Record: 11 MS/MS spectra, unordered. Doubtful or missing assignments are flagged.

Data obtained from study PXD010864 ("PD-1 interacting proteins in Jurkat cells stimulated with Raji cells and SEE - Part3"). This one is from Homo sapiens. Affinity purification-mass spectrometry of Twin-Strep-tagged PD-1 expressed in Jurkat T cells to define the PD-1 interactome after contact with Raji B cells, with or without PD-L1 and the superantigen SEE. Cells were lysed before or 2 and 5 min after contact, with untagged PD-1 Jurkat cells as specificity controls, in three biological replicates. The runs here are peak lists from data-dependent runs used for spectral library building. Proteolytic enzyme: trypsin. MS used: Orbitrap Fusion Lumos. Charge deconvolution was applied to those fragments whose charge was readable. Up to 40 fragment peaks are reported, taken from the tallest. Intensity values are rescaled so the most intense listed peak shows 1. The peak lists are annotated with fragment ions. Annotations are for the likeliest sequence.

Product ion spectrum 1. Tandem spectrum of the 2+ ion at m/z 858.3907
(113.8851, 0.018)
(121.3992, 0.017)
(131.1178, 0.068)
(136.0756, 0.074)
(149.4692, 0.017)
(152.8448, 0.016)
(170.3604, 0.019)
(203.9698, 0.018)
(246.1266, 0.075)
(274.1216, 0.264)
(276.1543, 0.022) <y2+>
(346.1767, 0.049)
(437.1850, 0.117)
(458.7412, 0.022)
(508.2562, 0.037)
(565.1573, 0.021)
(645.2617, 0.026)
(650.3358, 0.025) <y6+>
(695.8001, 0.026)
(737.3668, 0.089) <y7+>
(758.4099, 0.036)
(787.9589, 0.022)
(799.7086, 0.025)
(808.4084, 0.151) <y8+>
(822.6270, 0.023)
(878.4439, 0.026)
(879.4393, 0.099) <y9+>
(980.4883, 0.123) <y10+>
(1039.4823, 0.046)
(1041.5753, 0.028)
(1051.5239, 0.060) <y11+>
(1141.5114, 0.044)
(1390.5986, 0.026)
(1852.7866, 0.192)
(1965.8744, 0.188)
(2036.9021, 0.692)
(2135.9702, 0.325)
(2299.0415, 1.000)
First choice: FEQEMATAASSSSLEK, probability 0.90
Modifications: none; Specificity: one end was not made by the enzyme

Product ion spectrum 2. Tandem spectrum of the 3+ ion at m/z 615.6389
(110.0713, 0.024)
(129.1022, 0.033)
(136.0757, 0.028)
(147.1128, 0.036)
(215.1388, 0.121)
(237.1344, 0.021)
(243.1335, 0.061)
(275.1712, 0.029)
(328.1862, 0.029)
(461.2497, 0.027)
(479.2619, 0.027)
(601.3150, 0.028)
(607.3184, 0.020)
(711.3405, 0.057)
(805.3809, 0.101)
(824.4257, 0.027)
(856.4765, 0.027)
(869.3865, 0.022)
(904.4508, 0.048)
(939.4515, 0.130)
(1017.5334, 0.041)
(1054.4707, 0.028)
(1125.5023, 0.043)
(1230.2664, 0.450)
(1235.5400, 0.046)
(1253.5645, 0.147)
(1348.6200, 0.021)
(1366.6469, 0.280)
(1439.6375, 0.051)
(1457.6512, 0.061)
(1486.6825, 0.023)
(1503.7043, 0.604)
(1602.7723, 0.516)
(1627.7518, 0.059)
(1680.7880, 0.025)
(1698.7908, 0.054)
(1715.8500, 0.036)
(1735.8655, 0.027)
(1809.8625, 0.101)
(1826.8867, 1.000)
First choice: unassigned

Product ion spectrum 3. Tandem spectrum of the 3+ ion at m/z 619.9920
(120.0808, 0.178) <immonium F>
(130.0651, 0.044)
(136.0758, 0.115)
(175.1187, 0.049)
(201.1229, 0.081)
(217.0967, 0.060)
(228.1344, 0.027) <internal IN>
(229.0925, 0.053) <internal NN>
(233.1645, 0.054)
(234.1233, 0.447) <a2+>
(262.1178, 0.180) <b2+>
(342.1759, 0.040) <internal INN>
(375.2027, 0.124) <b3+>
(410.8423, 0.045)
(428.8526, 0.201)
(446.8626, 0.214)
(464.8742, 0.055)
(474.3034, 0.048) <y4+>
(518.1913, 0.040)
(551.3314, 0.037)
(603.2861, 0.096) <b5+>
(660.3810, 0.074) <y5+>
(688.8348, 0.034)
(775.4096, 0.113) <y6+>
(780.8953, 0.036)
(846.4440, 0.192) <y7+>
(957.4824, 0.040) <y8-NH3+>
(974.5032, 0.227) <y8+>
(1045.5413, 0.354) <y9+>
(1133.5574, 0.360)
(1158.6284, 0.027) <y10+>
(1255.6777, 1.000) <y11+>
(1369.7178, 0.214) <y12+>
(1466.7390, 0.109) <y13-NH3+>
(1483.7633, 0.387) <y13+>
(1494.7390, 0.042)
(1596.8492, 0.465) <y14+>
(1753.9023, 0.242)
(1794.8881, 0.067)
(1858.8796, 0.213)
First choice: NFINNPLAQADWAAK(cam)K, probability 0.60 / NFINNPLAQADWAAKK(cam), probability 0.10
Positional isomers that this scan does not fully resolve.

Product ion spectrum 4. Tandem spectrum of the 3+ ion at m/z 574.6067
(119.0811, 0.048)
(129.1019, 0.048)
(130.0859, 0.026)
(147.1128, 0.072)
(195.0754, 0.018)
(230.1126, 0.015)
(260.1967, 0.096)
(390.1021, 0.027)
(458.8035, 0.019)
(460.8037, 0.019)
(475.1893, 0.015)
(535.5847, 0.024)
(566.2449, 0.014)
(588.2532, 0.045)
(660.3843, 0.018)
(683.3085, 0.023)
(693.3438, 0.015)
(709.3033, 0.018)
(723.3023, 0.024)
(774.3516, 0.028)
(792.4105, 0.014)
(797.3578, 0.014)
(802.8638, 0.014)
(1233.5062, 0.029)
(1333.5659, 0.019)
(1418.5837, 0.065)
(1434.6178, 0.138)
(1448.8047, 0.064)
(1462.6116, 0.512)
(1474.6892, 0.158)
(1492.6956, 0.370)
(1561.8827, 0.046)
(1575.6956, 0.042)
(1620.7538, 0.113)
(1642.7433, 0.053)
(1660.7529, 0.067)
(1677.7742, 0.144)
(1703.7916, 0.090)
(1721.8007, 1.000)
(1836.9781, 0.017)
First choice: no peptide assigned

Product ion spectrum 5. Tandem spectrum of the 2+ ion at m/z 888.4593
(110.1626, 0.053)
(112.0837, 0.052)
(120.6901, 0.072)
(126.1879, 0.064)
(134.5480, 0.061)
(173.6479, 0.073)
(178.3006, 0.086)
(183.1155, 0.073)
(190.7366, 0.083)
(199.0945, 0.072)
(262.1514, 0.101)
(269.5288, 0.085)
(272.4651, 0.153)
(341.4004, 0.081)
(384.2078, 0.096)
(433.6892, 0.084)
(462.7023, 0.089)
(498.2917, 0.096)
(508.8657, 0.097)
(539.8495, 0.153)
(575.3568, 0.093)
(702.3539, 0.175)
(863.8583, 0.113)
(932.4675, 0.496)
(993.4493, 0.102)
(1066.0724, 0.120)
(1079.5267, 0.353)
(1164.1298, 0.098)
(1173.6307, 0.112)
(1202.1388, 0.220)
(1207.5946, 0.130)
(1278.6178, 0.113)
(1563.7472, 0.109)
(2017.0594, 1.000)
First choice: unknown

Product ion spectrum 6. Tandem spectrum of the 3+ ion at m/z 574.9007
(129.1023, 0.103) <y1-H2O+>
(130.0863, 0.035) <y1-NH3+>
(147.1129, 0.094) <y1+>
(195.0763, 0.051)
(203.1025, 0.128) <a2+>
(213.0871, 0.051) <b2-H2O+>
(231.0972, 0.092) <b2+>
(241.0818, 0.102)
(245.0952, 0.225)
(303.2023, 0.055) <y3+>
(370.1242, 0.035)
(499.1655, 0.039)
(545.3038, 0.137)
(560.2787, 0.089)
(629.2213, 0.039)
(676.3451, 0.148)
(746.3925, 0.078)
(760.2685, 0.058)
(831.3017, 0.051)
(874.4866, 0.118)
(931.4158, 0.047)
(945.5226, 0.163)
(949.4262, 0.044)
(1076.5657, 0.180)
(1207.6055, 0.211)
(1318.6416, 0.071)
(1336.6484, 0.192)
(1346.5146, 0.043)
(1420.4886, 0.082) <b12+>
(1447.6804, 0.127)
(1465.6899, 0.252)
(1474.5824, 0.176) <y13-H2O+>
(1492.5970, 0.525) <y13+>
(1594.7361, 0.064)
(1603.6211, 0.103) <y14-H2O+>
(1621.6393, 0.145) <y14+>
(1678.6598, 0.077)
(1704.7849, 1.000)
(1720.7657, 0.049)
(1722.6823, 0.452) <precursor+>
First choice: TEMEDLMSSKDDVGK plus a calcium ion in place of two protons (+37.947 Da), site not determined, probability 0.40

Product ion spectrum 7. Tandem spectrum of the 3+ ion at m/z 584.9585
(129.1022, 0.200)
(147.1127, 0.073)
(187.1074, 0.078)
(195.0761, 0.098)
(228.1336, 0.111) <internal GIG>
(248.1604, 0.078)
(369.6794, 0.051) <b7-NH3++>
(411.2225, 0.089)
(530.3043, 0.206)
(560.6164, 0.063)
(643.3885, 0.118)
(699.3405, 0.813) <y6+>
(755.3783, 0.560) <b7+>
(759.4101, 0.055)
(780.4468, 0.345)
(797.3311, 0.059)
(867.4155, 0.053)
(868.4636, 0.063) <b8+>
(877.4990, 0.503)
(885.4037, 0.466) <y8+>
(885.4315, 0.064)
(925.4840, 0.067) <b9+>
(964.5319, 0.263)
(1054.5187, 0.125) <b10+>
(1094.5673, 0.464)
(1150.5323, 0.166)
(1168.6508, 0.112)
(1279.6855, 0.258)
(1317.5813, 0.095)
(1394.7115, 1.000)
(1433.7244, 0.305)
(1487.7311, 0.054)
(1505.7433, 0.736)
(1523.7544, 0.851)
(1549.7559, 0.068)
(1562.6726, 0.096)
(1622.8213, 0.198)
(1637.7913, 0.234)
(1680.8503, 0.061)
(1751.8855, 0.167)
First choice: RADLNQGIGEPQS(fo)PSR, probability 0.20 / RADLNQGIGEPQSPS(fo)R, probability 0.20
Positional isomers that this scan does not fully resolve.

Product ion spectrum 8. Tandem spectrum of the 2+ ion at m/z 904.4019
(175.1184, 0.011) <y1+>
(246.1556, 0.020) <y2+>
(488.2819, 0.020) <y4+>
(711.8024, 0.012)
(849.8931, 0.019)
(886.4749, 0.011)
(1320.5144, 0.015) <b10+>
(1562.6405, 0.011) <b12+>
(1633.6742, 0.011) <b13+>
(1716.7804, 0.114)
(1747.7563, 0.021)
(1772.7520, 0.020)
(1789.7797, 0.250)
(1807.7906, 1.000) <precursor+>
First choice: KQELEEIC(cam)HDLEAR with a calcium ion in place of two protons (+37.947 Da); the site is not settled, probability 0.40

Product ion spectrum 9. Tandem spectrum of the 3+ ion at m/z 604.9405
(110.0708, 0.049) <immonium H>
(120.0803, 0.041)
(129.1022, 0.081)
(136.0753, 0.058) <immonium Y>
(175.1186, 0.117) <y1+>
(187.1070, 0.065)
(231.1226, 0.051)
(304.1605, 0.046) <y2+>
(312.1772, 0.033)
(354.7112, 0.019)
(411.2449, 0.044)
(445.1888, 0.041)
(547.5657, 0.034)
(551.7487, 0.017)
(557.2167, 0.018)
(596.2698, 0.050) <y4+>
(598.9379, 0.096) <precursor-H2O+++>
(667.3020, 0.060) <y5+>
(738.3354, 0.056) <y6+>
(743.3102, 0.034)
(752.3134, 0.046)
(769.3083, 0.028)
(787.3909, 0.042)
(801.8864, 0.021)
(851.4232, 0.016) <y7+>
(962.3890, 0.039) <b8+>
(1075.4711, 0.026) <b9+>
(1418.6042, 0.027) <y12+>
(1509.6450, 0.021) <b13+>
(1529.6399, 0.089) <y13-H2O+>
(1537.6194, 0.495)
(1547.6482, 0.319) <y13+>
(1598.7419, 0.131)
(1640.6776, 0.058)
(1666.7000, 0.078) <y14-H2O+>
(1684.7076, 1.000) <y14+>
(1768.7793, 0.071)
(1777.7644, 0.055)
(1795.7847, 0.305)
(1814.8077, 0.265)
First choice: KHEAIETDIAAYEER, carrying a calcium ion in place of two protons (+37.947 Da) at an undetermined site, probability 0.90

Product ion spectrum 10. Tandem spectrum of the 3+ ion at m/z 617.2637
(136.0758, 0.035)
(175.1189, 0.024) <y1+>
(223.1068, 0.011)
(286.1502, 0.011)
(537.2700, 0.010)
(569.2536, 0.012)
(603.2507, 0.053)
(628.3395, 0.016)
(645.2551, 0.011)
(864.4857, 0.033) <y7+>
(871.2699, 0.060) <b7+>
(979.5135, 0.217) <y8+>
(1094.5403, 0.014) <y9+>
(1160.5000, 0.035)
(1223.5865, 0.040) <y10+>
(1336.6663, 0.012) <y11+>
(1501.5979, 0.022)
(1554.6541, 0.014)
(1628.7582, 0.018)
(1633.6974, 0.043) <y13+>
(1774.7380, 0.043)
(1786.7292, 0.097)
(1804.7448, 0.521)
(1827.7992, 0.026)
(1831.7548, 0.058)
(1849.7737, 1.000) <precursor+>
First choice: TDC(cam)DIEDDRLAAMFR plus a sodium ion in place of a proton (+21.982 Da), site not determined, probability 0.90

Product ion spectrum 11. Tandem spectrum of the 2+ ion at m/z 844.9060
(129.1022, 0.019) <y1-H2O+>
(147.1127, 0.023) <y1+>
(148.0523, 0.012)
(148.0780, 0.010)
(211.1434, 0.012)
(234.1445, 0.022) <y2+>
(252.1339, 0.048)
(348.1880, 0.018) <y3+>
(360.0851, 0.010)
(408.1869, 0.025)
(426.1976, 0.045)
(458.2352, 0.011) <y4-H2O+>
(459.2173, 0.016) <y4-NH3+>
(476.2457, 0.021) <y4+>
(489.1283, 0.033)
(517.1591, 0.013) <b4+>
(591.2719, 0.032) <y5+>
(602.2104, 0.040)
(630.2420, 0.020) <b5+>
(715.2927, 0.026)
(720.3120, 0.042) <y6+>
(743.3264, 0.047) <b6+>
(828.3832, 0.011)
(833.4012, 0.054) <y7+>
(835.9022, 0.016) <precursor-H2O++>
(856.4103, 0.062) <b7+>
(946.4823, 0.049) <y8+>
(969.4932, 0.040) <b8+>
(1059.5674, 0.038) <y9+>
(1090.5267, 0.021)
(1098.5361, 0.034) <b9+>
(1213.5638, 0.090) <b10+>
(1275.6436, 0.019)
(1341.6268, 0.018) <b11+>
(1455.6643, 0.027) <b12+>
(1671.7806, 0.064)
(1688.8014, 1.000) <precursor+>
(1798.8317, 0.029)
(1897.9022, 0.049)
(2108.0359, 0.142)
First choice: M(ox)E(-h2o)EEILLLEDQNSK, probability 0.30 / M(ox)EE(-h2o)EILLLEDQNSK, probability 0.30 / M(ox)EEE(-h2o)ILLLEDQNSK, probability 0.30
Positional isomers that this scan does not fully resolve.